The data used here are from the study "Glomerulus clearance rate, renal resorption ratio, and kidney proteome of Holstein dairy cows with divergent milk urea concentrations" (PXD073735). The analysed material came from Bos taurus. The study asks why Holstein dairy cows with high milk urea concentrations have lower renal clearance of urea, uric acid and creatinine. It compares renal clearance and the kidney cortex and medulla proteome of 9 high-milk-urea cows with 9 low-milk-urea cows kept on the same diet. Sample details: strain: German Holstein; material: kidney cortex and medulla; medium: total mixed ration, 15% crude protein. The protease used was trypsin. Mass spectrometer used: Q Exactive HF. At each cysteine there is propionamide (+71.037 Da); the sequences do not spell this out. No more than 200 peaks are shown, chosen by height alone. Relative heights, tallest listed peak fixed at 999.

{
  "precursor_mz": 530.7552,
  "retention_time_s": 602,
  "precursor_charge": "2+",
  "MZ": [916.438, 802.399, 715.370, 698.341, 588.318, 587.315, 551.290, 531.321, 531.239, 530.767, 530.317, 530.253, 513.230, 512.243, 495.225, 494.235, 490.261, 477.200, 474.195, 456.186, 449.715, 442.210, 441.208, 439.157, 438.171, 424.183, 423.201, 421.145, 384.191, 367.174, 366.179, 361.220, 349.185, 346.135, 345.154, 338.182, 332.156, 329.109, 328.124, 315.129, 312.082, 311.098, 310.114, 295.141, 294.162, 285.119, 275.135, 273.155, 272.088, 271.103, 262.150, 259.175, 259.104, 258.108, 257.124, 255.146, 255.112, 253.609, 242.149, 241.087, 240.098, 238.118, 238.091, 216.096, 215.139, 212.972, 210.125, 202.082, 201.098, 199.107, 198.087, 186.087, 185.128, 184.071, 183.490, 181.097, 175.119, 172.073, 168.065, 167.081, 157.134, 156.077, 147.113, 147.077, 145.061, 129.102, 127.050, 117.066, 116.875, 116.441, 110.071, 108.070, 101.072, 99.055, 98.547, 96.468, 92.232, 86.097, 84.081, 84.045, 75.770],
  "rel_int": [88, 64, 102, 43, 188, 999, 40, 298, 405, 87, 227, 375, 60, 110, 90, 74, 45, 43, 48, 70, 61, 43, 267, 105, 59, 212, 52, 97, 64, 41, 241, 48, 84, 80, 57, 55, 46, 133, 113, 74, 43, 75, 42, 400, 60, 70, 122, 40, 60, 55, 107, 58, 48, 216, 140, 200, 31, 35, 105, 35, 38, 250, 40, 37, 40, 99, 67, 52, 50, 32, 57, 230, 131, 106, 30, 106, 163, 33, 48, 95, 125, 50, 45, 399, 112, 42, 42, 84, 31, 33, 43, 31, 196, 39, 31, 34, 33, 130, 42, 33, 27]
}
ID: GSGGSQPEVSR
P(correct): 99%
Mods: none
Mass error: +1.3 ppm
Intensity explained: 29%
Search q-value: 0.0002
Protein match: Family with sequence similarity 185 member A (FAM185A, G3MX48)
Organism: Bos taurus
Matched peaks: 84.045: immonium E-H2O, 101.072: immonium Q, 117.066: a(2), 127.050: b(2)-H2O, 145.061: b(2), 175.119: y(1), 184.071: b(3)-H2O, 202.082: b(3), 259.104: b(4), 262.150: y(2), 294.162: y(5)(2+), 328.124: b(5)-H2O, 346.135: b(5), 349.185: y(6)-H2O(2+), 361.220: y(3), 449.715: y(9)-H2O(2+), 456.186: b(6)-H2O, 474.195: b(6), 490.261: y(4), 587.315: y(5), 588.318: y(5) isotope, 698.341: y(6)-NH3, 715.370: y(6), 802.399: y(7), 916.438: y(9)